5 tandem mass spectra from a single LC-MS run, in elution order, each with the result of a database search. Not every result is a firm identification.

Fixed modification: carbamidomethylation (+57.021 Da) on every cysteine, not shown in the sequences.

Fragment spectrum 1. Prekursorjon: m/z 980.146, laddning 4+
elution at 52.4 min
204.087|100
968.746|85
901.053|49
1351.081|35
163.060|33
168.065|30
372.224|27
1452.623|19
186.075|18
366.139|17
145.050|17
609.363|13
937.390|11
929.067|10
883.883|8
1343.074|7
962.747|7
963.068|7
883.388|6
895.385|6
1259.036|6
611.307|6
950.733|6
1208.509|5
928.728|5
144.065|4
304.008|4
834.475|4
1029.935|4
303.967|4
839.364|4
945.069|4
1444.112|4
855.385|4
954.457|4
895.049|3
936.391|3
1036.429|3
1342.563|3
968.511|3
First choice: N(HexNAc2Hex5)ATYGHYEPGEEFHDVEDAETYK (prob. 90%)
Elemental formula: C165H237N31O79; Bonds covered: 5 of 22; Neutral mass: 3916.555 Da
Fragment annotation:
mz,ion
204.087,ox HexNAc
968.746,Y1(3+)
901.053,Y0(3+)
1351.081,Y0(2+)
168.065,ox HexNAc-2H2O
1452.623,Y1(2+)
186.075,ox HexNAc-H2O
366.139,ox HexHexNAc
883.883,y(15)(2+)+i
883.388,y(15)(2+)
611.307,y(5)
144.065,ox HexNAc fragment
839.364,y(21)(3+)
855.385,y(7)
954.457,y(8)
936.391,b(8)
1036.429,Y2(3+)

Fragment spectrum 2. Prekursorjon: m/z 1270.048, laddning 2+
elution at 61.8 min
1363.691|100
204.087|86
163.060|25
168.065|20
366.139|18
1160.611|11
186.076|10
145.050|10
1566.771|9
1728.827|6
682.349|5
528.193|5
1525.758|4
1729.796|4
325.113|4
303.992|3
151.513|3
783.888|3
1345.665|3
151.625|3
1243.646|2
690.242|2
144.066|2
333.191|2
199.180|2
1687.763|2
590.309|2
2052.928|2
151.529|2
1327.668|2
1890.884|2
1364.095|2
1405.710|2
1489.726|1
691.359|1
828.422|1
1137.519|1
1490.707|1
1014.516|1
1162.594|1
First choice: IIN(HexNAc2Hex6)ETWAWK (prob. 90%)
Elemental formula: C108H167N15O54; Bonds covered: 4 of 8; Neutral mass: 2538.081 Da
Fragment annotation:
mz,ion
1363.691,Y1
204.087,ox HexNAc
168.065,ox HexNAc-2H2O
366.139,ox HexHexNAc
1160.611,Y0
186.076,ox HexNAc-H2O
1566.771,Y2
1728.827,Y3
682.349,Y1(2+)
528.193,ox Hex2HexNAc
783.888,Y2(2+)
144.066,ox HexNAc fragment
333.191,y(2)
199.180,a(2)
590.309,y(4)
2052.928,Y5
1890.884,Y4
691.359,y(5)
828.422,b(7)
1014.516,b(8)

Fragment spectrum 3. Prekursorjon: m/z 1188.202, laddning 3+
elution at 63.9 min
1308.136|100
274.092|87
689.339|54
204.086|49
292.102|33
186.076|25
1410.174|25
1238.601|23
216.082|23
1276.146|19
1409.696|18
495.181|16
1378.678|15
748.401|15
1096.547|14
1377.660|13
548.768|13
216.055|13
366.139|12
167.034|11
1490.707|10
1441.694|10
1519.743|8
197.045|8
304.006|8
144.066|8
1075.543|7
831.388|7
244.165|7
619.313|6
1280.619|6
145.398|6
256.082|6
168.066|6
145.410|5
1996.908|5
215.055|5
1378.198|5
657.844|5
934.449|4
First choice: no peptide assigned
Neutral mass: 3561.584 Da

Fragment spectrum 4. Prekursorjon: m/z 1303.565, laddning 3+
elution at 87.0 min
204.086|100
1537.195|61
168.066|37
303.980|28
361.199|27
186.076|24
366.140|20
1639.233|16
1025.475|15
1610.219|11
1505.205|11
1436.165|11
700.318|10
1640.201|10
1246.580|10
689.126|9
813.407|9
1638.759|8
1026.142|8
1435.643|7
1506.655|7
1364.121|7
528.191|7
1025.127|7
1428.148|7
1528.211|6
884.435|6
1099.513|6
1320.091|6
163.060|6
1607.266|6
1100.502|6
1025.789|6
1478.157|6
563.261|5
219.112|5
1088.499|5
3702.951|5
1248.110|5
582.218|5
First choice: FAESM(ox)GFINEDLSTN(HexNAc2Hex3Fuc1)VSQALHSDWR (prob. 90%)
Elemental formula: C164H250N36O72S; Bonds covered: 8 of 24; Neutral mass: 3907.673 Da
Fragment annotation:
mz,ion
204.086,ox HexNAc
1537.195,Y1(2+)
168.066,ox HexNAc-2H2O
361.199,y(2)
186.076,ox HexNAc-H2O
366.140,ox HexHexNAc
1610.219,Y1+Fuc(2+)
700.318,y(5)
813.407,y(6)
1638.759,Y2(2+)
1435.643,Y0(2+)
528.191,ox Hex2HexNAc
1025.127,Y1(3+)
884.435,y(7)
1099.513,y(9)
563.261,y(4)
219.112,b(2)
582.218,b(5)

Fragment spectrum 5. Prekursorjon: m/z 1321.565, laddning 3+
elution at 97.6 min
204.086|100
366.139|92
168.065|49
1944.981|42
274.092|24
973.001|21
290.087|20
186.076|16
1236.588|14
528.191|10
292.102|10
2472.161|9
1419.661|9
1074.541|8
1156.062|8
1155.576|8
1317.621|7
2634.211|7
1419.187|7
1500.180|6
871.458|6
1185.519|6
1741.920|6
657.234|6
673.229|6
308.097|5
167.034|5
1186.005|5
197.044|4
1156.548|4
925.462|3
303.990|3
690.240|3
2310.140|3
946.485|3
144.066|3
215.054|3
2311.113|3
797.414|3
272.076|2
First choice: no confident match
Neutral mass: 3961.673 Da

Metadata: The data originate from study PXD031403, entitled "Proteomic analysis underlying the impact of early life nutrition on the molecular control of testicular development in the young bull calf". Source organism: Bos taurus. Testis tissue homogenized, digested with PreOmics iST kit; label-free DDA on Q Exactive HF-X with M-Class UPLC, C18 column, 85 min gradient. Peptides were produced with trypsin as the protease. The fragments were produced by HCD.